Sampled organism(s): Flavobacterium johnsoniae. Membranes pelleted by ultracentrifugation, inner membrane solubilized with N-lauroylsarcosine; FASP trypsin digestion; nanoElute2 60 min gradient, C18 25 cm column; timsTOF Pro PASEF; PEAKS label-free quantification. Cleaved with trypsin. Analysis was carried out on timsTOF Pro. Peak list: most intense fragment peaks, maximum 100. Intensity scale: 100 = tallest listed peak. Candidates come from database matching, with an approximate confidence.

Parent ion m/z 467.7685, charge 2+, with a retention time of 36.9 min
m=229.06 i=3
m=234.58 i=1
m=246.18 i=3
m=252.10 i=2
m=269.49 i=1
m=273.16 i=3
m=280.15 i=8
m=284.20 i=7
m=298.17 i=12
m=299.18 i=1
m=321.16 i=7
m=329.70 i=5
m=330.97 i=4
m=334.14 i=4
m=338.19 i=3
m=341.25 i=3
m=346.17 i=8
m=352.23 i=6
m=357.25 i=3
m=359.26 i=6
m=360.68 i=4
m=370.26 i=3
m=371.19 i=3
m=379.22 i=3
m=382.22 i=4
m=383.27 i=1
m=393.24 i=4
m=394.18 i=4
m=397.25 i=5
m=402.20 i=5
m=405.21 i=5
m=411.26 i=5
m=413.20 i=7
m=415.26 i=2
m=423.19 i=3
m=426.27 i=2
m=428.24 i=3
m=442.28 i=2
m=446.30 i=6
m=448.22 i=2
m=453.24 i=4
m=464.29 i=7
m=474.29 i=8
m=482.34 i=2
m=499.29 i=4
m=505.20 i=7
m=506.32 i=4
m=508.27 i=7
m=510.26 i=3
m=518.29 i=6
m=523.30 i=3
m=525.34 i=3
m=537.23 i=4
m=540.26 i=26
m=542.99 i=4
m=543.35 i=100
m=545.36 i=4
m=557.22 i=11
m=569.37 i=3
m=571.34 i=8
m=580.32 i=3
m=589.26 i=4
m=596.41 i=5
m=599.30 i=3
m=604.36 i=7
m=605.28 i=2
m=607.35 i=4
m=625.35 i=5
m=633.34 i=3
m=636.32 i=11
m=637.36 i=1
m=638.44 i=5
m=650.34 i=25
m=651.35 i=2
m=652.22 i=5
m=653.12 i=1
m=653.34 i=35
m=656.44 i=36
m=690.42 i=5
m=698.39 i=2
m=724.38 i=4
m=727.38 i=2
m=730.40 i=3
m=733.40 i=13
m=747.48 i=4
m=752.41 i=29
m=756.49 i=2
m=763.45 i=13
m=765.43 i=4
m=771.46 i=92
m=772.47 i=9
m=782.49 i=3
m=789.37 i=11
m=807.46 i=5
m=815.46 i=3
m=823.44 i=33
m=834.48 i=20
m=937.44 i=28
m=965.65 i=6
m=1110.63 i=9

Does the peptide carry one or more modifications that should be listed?
No reportable modification.

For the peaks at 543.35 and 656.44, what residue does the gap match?
Difference 113.09, in line with leucine or isoleucine (L/I) (residue mass 113.08).

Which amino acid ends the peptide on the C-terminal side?
Residue: lysine (K).

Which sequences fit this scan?
* YDLPSLVK | 0.98

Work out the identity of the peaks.
ion	m/z
y5	543.35
y7	771.46
y6	656.44
internal DLPS	413.20
y4	446.30
internal PSLV	397.25
internal LPSL	411.26
y2	246.18
y5-H2O	525.34
y3-H2O	341.25

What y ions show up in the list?
y2, y4, y5, y6 and y7.